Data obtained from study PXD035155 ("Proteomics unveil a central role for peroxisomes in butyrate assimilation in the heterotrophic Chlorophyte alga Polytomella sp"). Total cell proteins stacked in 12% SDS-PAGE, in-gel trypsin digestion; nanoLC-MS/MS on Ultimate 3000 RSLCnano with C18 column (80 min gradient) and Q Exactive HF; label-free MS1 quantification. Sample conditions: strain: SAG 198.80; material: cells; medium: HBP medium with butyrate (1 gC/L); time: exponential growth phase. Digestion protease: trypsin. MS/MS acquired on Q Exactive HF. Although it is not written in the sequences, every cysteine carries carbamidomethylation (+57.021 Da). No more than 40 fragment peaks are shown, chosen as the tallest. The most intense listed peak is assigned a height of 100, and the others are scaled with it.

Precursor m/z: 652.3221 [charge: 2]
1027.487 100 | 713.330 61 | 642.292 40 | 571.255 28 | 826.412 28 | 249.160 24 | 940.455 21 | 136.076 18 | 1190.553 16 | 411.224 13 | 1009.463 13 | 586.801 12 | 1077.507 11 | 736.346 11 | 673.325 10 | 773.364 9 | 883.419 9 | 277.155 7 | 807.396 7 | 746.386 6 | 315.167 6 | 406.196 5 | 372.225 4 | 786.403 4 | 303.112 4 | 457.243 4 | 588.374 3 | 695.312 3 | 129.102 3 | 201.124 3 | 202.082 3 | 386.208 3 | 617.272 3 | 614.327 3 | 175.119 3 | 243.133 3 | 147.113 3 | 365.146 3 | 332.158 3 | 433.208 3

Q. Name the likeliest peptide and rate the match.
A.
#1 LYSNLAACYTK (near certain)

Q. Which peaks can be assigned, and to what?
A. 129.102 (y1-H2O), 136.076 (imm Y), 147.113 (y1), 202.082 (int(SN)), 249.160 (a2), 277.155 (b2), 303.112 (int(AAC)), 315.167 (int(SNL)), 365.146 (int(YSN)), 411.224 (y3), 571.255 (y4), 642.292 (y5), 695.312 (y6-H2O), 713.330 (y6), 826.412 (y7), 940.455 (y8), 1027.487 (y9), 1190.553 (y10)

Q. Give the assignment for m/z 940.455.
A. The ion y8 accounts for m/z 940.455: the last 8 residues (NLAACYTK), charge 1+.